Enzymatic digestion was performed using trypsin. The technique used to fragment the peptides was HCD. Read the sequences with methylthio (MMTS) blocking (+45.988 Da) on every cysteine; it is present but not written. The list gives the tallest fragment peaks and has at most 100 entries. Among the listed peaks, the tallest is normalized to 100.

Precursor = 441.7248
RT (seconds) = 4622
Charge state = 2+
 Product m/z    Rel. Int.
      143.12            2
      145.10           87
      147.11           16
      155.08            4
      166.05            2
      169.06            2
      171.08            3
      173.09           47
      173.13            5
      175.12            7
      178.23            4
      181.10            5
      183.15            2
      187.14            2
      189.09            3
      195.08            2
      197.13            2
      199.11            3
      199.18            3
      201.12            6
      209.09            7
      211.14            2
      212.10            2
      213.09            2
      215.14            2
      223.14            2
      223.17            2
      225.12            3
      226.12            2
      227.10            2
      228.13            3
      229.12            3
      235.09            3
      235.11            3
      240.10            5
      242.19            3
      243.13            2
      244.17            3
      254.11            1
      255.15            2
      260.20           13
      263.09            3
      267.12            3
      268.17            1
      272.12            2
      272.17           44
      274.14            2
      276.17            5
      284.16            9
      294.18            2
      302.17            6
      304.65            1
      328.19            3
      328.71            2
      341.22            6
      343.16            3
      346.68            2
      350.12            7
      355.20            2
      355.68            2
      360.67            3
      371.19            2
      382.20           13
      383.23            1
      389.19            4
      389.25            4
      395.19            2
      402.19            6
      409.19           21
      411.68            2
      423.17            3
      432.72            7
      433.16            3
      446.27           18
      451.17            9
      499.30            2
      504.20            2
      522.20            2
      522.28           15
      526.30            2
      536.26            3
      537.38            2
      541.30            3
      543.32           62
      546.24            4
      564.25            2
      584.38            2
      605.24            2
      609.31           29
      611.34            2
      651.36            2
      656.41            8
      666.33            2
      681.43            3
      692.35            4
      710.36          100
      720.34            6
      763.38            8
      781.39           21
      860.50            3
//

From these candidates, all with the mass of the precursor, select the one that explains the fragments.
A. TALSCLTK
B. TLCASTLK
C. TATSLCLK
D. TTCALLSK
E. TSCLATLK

Best fit: C

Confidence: near certain, 99%
Peak labels: 147.11 [y1], 260.20 [y2], 409.19 [y3], 522.28 [y4], 609.31 [y5], 710.36 [y6], 355.68 [y6++], 781.39 [y7], 173.09 [b2], 274.14 [b3], 242.19 [y2-H2O], 692.35 [y6-H2O], 346.68 [y6-H2O++], 763.38 [y7-H2O], 382.20 [y7-H2O++], 155.08 [b2-H2O], 343.16 [b4-H2O], 605.24 [b6-H2O], 145.10 [a2], 432.72 [precursor-H2O++], 171.08 [int. TS-H2O], 173.13 [int. SL-CO], 189.09 [int. TS], 201.12 [int. SL], 235.09 [int. LC-CO], 263.09 [int. LC], 284.16 [int. TSL-H2O], 302.17 [int. TSL], 350.12 [int. SLC], 451.17 [int. TSLC]
Likely co-fragmented peptide: EPLPGLTR, charge 2, m/z 441.76; its peaks: 175.12 [y1], 227.10 [b2], 276.17 [y2], 389.25 [y3], 446.27 [y4], 543.32 [y5], 656.41 [y6]